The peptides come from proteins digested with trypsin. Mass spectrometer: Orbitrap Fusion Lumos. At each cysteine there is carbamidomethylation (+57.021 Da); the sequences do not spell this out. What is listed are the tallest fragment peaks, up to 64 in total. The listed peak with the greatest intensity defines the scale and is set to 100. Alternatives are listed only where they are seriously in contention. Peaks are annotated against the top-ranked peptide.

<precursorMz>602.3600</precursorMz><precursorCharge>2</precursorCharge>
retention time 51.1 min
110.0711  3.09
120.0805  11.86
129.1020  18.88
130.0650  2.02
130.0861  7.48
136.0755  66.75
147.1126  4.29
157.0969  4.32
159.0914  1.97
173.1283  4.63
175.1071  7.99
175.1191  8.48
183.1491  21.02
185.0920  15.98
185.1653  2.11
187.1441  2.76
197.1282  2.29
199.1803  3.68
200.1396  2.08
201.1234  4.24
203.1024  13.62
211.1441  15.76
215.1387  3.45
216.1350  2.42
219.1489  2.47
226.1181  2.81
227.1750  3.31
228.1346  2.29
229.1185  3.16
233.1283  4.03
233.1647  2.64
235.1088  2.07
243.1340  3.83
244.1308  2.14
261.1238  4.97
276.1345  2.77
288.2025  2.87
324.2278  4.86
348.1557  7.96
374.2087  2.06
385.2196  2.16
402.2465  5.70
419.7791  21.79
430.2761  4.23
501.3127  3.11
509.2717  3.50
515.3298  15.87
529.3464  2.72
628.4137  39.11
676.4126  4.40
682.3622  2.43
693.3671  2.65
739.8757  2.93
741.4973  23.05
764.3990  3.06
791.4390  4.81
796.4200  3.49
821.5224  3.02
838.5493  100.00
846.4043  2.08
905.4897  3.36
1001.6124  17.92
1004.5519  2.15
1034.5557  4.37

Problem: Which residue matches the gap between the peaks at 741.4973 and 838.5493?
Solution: The distance between the peaks is 97.0520, which fits the residue mass of proline (P), 97.0528.

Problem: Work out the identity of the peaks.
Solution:
- 175.1191: y1
- 288.2025: y2
- 402.2465: y3
- 515.3298: y4
- 628.4137: y5
- 741.4973: y6
- 838.5493: y7
- 419.7791: y7²⁺
- 1001.6124: y8
- 501.3127: y8²⁺
- 203.1024: b2
- 385.2196: y3-NH3
- 821.5224: y7-NH3
- 185.0920: b2-H2O
- 348.1557: b3-H2O
- 175.1071: a2
- 183.1491: int(PI-CO)
- 199.1803: int(II-CO)
- 200.1396: int(LN-CO)
- 211.1441: int(PI)
- 227.1750: int(II)
- 228.1346: int(LN)
- 233.1283: int(YP-CO)
- 261.1238: int(YP)
- 324.2278: int(PII)
- 374.2087: int(YPI)
- 136.0755: Y immonium

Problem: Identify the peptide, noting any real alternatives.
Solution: TTYPIILNLR
Certainty: 0.99

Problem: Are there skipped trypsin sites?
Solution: None.

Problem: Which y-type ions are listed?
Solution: y1, y2, y3, y4, y5, y6, y7 and y8.

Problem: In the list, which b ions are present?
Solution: b2.